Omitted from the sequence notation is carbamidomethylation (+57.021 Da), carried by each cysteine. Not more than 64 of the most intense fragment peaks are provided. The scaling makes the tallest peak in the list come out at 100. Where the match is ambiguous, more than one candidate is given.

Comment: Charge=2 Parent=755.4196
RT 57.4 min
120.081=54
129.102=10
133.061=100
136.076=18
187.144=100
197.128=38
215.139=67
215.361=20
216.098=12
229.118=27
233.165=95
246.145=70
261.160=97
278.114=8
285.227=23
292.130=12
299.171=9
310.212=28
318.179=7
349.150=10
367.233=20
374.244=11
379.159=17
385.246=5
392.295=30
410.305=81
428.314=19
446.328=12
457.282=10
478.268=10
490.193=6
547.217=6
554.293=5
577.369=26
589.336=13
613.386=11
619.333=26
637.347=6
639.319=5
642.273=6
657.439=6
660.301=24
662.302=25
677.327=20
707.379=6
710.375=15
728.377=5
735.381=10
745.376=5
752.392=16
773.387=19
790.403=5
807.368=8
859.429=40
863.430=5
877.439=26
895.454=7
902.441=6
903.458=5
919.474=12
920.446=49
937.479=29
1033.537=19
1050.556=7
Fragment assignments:
mz,ion
133.061,y1
246.145,y2
261.160,b2
374.244,b3
589.336,b5
752.392,b6
937.479,b8
1050.556,b9
229.118,y2-NH3
457.282,b4-H2O
863.430,b7-NH3
919.474,b8-H2O
920.446,b8-NH3
1033.537,b9-NH3
233.165,a2
187.144,internal-IT-CO
197.128,internal-IT-H2O
215.139,internal-IT
216.098,internal-TN
278.114,internal-NY
292.130,internal-YQ
299.171,internal-QGI
349.150,internal-YQG
379.159,internal-TNY
385.246,internal-GILT
120.081,immonium F
136.076,immonium Y
Match: FLITNYQGILTLN
Est. probability: 0.99
Mods: none
Chemical formula: C71H112N16O20
Share of listed intensity explained: 61%
Bond coverage: 8 of 12
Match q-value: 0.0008
From protein: Myosin-binding protein C, fast-type (Mybpc2, Q5XKE0)
Residues: 1089-1101
Taxon: Mus musculus
Order taken from the database: F1-L2, T4-N5, Q7-G8, L10-T11

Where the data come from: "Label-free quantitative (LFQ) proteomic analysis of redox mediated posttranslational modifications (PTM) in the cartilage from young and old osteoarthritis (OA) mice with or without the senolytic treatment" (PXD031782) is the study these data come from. The sample material stems from Mus musculus. Sample details: strain: C57BL/6; material: knee joint cartilage; health: osteoarthritis (anterior cruciate ligament transection). Proteins were digested with trypsin. Note that the instrument was Q Exactive HF.